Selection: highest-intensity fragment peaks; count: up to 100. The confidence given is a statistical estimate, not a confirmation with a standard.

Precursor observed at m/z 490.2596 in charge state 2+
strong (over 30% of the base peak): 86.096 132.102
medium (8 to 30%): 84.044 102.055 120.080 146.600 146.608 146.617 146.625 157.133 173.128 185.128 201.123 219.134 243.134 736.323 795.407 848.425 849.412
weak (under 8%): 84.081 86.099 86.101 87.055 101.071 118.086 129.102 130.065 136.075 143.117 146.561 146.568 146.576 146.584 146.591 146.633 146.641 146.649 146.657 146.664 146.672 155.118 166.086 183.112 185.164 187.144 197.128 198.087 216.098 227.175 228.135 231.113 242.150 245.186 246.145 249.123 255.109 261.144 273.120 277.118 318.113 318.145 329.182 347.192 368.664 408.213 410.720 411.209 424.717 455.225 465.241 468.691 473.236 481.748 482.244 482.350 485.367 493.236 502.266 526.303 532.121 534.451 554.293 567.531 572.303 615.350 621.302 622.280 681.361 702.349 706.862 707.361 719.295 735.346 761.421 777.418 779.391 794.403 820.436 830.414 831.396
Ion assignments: 132.102 is y1, 261.144 is y2, 408.213 is y3, 779.391 is y7, 201.123 is b2, 473.236 is b5, 572.303 is b6, 243.134 is y2-H2O, 183.112 is b2-H2O, 455.225 is b5-H2O, 554.293 is b6-H2O, 702.349 is b7-NH3, 173.128 is a2, 481.748 is precursor-NH3++, 198.087 is int NT-H2O, 216.098 is int NT, 249.123 is int FE-CO, 255.109 is int GNT-H2O, 273.120 is int GNT, 277.118 is int FE, 84.044 is imm(E-H2O), 86.096 is imm(L/I), 87.055 is imm(N), 102.055 is imm(E), 120.080 is imm(F)
Top candidate: SLGNTVFEL
Assignment confidence: 98%
Calculated monoisotopic mass: 978.5022 Da | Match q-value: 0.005 | Protein: E3 ubiquitin-protein ligase Praja-2 (PJA2, O43164) | Location: 196-204 | Taxon: Homo sapiens | Measured neutral mass: 978.505 Da | Stretches of unproven order: S1-L2, G3-T5

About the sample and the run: The sample analysed here came from Homo sapiens. Sample details: run type: fraction series; strain: SK-N-MC expressing HLA-A*02:01; material: cells; health: Ewing sarcoma; treatment: interferon gamma; dose: 100 IU/mL; time: 24 h; extract: HLA class I peptides (bb7.2 immunoprecipitation); fraction: 9. The peptides were measured without protease digestion. The instrument was Orbitrap Fusion, and the fragmentation method was HCD.